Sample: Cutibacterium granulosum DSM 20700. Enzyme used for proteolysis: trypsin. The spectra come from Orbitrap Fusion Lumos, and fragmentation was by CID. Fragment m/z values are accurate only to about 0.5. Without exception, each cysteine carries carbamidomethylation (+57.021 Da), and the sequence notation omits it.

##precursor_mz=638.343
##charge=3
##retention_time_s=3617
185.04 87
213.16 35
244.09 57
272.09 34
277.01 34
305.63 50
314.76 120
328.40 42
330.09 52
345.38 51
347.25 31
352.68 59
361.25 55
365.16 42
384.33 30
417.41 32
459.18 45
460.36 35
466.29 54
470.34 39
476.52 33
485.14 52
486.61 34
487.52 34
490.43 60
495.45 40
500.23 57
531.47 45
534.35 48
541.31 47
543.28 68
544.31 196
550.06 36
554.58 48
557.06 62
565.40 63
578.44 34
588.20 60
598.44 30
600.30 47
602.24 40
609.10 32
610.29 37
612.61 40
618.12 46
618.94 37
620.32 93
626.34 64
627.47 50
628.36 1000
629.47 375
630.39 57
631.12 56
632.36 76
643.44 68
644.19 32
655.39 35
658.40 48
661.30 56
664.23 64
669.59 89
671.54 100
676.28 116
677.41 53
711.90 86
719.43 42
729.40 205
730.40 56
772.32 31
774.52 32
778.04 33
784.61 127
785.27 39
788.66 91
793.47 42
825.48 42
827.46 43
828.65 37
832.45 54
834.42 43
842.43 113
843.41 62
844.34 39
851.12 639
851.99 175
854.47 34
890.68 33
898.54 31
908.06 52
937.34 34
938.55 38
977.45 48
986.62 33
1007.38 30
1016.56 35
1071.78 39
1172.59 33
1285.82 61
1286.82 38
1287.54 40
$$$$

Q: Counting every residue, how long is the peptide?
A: 18 residues in total.

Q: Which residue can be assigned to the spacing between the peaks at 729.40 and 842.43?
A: Spacing 113.03 -> leucine or isoleucine (L/I), residue mass 113.08.

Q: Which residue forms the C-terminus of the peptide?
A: That is arginine (R).

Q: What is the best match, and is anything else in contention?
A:
#1 AKDLLGWSAELTPADGIR [0.99]

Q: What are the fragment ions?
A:
m/z 345.38: y3+ +GIR
m/z 628.36: y6+ +PAD
m/z 314.76: y6++
m/z 729.40: y7+ +T
m/z 842.43: y8+ +L
m/z 541.31: b5+
m/z 598.44: b6+ +G
m/z 784.61: b7+ +W
m/z 1285.82: b12+
m/z 629.47: y6+ M+1
m/z 730.40: y7+ M+1
m/z 843.41: y8+ M+1
m/z 1286.82: b12+ M+1

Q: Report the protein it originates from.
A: UDP-glucose 4-epimerase (H641_03365, U1F035), residues 297 to 314.

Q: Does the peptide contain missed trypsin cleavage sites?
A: Missed cleavages: 1; C-terminal to K2.